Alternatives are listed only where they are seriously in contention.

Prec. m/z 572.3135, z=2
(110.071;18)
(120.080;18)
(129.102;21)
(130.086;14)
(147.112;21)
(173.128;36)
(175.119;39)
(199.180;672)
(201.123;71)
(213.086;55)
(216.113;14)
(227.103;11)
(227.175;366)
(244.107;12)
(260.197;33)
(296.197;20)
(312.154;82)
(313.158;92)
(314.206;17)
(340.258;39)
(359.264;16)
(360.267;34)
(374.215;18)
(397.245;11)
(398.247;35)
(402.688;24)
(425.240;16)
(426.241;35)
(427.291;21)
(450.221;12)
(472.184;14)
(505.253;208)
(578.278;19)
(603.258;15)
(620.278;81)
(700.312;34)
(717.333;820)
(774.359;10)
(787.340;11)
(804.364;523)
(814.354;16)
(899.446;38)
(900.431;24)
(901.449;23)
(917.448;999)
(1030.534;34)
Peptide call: LILSPDMQAR [secure, 99%]
Mods: none | Theoretical neutral mass: 1142.6118 Da | Error: +0.6 ppm | Backbone bonds with an ion: 8 of 9 | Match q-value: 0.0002 | Measured neutral mass: 1142.612 Da | Order not shown by the fragments: Q8-A9
Marked peaks:
175.12  y(1)
374.22  y(3)
505.25  y(4)
620.28  y(5)
717.33  y(6)
804.36  y(7)
402.69  y(7)^2
917.45  y(8)
1030.53  y(9)
227.18  b(2)
340.26  b(3)
427.29  b(4)
603.26  y(5)-NH3
700.31  y(6)-NH3
787.34  y(7)-NH3
899.45  y(8)-H2O
450.22  y(8)-H2O^2
199.18  a(2)
173.13  int. LS-CO
201.12  int. LS
213.09  int. PD
296.20  int. ILS-H2O
314.21  int. ILS
472.18  int. PDMQ

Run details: Experimental condition: material: cells. The digest was prepared with trypsin. Instrument | Orbitrap Fusion Lumos.